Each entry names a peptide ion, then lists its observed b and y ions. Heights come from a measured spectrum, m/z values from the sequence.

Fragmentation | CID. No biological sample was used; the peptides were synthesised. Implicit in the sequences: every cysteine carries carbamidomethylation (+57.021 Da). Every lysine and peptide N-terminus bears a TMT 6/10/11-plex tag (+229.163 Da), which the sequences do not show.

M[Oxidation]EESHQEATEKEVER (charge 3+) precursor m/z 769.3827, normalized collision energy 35
595.8326:100 (y(8)²⁺),709.3088:50 (b(10)²⁺),836.4286:50 (y(12)²⁺),1066.5145:100 (b(14)²⁺)

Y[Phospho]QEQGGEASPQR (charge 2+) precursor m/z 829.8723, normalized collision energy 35
303.1775:3 (y(2)),344.1747:1 (y(6)²⁺),372.6854:2 (y(7)²⁺),400.2303:83 (y(3)),
401.1961:10 (y(8)²⁺),465.2254:1 (y(9)²⁺),473.1999:31 (b(1)),487.2623:66 (y(4)),
529.7467:4 (y(10)²⁺),558.2994:84 (y(5)),593.7760:1 (y(11)²⁺),601.2584:25 (b(2)),
687.3420:18 (y(6)),730.3010:73 (b(3)),744.3635:39 (y(7)),801.3849:60 (y(8)),
858.3596:44 (b(4)),915.3811:24 (b(5)),929.4435:49 (y(9)),972.4025:24 (b(6)),
1058.4861:21 (y(10)),1101.4452:100 (b(7)),1172.4823:65 (b(8)),1186.5447:20 (y(11)),
1259.5143:27 (b(9)),1356.5670:6 (b(10)),1484.6256:25 (b(11))

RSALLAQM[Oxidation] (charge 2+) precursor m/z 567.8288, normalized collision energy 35
166.0532:3 (y(1)),294.1118:3 (y(2)),329.2159:2 (b(4)²⁺),365.1489:6 (y(3)),
386.2713:12 (b(1)),421.2765:12 (b(6)²⁺),473.3033:2 (b(2)),478.2330:4 (y(4)),
485.3058:100 (b(7)²⁺),544.3405:5 (b(3)),591.3171:1 (y(5)),657.4245:10 (b(4)),
662.3542:1 (y(6)),770.5086:19 (b(5)),841.5457:22 (b(6)),969.6043:16 (b(7))

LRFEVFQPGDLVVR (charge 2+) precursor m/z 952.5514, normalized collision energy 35
343.2543:2 (b(1)),486.3398:67 (y(4)),499.3554:5 (b(2)),575.3345:5 (b(7)²⁺),
601.3668:2 (y(5)),629.8431:1 (y(11)²⁺),646.4238:3 (b(3)),652.3716:1 (b(9)²⁺),
658.3882:1 (y(6)),709.8851:33 (b(10)²⁺),755.4410:12 (y(7)),766.4271:18 (b(11)²⁺),
775.4664:18 (b(4)),781.4279:4 (y(13)²⁺),815.9614:19 (b(12)²⁺),865.4955:13 (b(13)²⁺),
874.5348:15 (b(5)),883.4996:2 (y(8)),1021.6032:5 (b(6)),1030.5680:6 (y(9)),
1129.6365:20 (y(10)),1149.6617:20 (b(7)),1246.7146:1 (b(8)),1258.6790:4 (y(11)),
1303.7361:3 (b(9)),1405.7474:14 (y(12)),1418.7629:100 (b(10)),1531.8470:2 (b(11)),
1630.9154:5 (b(12)),1729.9839:17 (b(13))

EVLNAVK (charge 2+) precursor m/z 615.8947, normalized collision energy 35
330.7157:25 (y(4)²⁺),359.2128:92 (b(1)),376.2757:93 (y(1)),387.2578:1 (y(5)²⁺),
458.2812:73 (b(2)),475.3441:49 (y(2)),546.3813:41 (y(3)),571.3653:91 (b(3)),
660.4242:100 (y(4)),685.4082:50 (b(4)),756.4453:64 (b(5)),773.5082:81 (y(5)),
855.5137:61 (b(6)),872.5767:78 (y(6))

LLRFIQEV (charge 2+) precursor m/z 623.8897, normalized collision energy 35
343.2543:14 (b(1)),380.2576:3 (b(4)²⁺),396.2242:2 (y(6)²⁺),436.7996:5 (b(5)²⁺),
456.3383:15 (b(2)),488.2715:1 (y(4)),500.8289:22 (b(6)²⁺),565.3502:100 (b(7)²⁺),
612.4395:3 (b(3)),759.5079:1 (b(4)),791.4410:3 (y(6)),872.5919:5 (b(5)),
904.5251:9 (y(7)),1000.6505:5 (b(6)),1129.6931:1 (b(7))

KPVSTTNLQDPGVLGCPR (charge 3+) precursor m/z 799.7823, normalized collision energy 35
392.2783:1 (b(3)²⁺),428.2289:2 (y(8)²⁺),435.7943:1 (b(4)²⁺),486.3181:2 (b(5)²⁺),
489.2238:5 (y(4)),536.8420:6 (b(6)²⁺),587.4281:7 (b(1)),593.8635:24 (b(7)²⁺),
602.3079:8 (y(5)),650.4055:18 (b(8)²⁺),701.3763:3 (y(6)),713.8590:2 (y(13)²⁺),
714.4348:18 (b(9)²⁺),758.3978:3 (y(7)),764.3828:6 (y(14)²⁺),771.9482:100 (b(10)²⁺),
783.5493:3 (b(3)),848.9854:2 (b(12)²⁺),855.4506:70 (y(8)),857.4330:5 (y(16)²⁺),
898.5195:3 (b(13)²⁺),955.0616:2 (b(14)²⁺),970.4775:8 (y(9)),971.6290:4 (b(5)),
983.5723:2 (b(15)²⁺),1063.5876:2 (b(16)²⁺),1098.5360:6 (y(10)),1186.7196:2 (b(7)),
1211.6201:2 (y(11)),1299.8037:1 (b(8)),1325.6631:1 (y(12)),1542.8892:2 (b(10))

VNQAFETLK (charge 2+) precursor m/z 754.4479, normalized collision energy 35
329.2386:40 (b(1)),376.2757:91 (y(1)),443.2816:29 (b(2)),469.2814:1 (y(6)²⁺),
489.3598:40 (y(2)),571.3401:55 (b(3)),590.4075:81 (y(3)),642.3773:48 (b(4)),
719.4501:53 (y(4)),789.4457:40 (b(5)),866.5185:58 (y(5)),918.4882:73 (b(6)),
937.5556:61 (y(6)),1019.5359:37 (b(7)),1065.6141:19 (y(7)),1132.6200:50 (b(8)),
1179.6571:100 (y(8))

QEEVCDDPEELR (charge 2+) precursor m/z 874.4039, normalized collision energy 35
288.2030:4 (y(2)),358.2288:3 (b(1)),417.2456:4 (y(3)),487.2714:5 (b(2)),
616.3140:7 (b(3)),643.3409:100 (y(5)),715.3824:5 (b(4)),758.3679:15 (y(6)),
990.4400:23 (b(6)),1033.4255:3 (y(8)),1105.4669:88 (b(7)),1132.4939:3 (y(9)),
1261.5365:3 (y(10)),1331.5623:2 (b(9)),1390.5791:2 (y(11)),1460.6049:4 (b(10)),
1573.6890:2 (b(11))

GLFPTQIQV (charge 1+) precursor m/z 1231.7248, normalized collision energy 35
400.2757:11 (b(2)),547.3442:56 (b(3)),644.3969:3 (b(4)),685.3879:17 (y(6)),
745.4446:14 (b(5)),832.4564:12 (y(7)),873.5032:84 (b(6)),945.5404:1 (y(8)),
986.5872:100 (b(7)),1114.6458:72 (b(8))

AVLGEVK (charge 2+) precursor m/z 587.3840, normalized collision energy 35
301.2073:63 (b(1)),376.2757:44 (y(1)),400.2757:86 (b(2)),475.3441:58 (y(2)),
513.3598:62 (b(3)),570.3813:14 (b(4)),604.3867:13 (y(3)),661.4082:100 (y(4)),
699.4238:58 (b(5)),774.4922:91 (y(5)),798.4922:25 (b(6)),873.5607:51 (y(6))